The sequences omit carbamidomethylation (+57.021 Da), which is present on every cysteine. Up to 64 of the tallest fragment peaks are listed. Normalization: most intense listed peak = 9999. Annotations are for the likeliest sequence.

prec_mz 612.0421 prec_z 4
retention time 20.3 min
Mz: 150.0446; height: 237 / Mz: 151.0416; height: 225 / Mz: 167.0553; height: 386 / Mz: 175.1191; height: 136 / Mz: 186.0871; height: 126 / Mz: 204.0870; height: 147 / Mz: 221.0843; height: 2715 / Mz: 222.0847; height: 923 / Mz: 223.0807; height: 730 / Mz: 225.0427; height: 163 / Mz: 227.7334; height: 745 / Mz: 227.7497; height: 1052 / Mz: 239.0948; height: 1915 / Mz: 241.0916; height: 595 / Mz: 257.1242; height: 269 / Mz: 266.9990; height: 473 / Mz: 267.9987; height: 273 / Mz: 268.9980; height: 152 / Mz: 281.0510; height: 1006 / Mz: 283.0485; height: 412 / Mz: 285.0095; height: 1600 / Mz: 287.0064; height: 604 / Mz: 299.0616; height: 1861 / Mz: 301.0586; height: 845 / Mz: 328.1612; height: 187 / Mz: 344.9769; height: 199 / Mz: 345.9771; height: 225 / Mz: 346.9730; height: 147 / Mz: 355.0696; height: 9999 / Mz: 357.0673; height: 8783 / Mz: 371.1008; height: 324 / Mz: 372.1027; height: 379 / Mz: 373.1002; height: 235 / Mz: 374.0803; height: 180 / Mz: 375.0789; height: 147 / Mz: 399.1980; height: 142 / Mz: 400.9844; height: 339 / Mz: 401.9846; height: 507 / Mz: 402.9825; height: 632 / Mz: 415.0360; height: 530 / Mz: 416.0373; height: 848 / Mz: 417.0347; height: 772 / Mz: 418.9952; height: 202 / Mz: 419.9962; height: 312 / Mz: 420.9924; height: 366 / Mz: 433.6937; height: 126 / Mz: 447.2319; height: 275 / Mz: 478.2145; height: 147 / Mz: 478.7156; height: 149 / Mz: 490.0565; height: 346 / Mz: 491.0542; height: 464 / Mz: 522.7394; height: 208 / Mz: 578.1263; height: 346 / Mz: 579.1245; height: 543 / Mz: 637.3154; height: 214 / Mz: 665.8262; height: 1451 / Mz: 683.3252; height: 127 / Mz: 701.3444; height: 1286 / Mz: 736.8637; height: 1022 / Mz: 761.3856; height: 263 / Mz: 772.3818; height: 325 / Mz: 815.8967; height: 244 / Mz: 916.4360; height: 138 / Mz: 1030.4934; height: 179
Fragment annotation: {"175.1191": "y1 +R", "447.2319": "y5", "761.3856": "y9", "1030.4934": "y12 +PGD", "637.3154": "y14++ +SR", "665.8262": "y15++ +G", "701.3444": "y16++ +A", "736.8637": "y17++ +A", "772.3818": "y18++ +A", "815.8967": "y19++ +S", "916.4360": "y22++ +GGS", "257.1242": "b3 +AAN", "328.1612": "b4 +A", "399.1980": "b5 +A"}
Rank 1: AANAASGAGGSSAAAGSRPGDGGSLGSGAR, probability 90%
Modified residues: none
Formula: C94H157N37O40
Monoisotopic mass: 2444.1389 Da
Precursor mass error: +0.2 ppm
Matched intensity: 12%
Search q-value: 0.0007
Neutral mass: 2444.139 Da

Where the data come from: The protein sample was treated with trypsin for digestion. Dissociation method: HCD.